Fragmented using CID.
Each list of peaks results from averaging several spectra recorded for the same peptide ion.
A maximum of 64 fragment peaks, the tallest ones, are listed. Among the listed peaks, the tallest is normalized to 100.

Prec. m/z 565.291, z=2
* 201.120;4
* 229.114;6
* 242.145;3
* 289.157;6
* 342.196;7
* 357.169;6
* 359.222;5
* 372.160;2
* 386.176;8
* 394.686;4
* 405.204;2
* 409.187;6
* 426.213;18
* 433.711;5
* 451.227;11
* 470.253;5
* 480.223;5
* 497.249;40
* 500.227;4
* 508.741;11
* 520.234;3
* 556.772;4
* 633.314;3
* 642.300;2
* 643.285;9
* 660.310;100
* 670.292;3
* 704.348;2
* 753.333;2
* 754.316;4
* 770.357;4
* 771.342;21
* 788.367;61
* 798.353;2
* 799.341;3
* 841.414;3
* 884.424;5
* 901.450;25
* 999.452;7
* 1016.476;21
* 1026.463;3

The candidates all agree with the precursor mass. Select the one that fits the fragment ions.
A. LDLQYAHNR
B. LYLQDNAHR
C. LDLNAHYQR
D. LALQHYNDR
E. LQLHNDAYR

A; LDLQYAHNR.

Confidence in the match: 99%
Peak assignments:
201.12 → a2
229.11 → b2
242.15 → LQ internal
289.16 → y2
342.20 → b3
357.17 → DLQ internal
372.16 → YAH internal
386.18 → y6-17^2
394.69 → y6^2
405.20 → LQY internal
409.19 → y3-17
426.21 → y3
451.23 → y7^2
470.25 → b4
480.22 → y4-17
497.25 → y4
500.23 → y8-17^2
508.74 → y8^2
520.23 → DLQY internal
556.77 → precursor-17^2
633.31 → b5
643.29 → y5-17
660.31 → y5
704.35 → b6
771.34 → y6-17
788.37 → y6
841.41 → b7
884.42 → y7-17
901.45 → y7
999.45 → y8-17
1016.48 → y8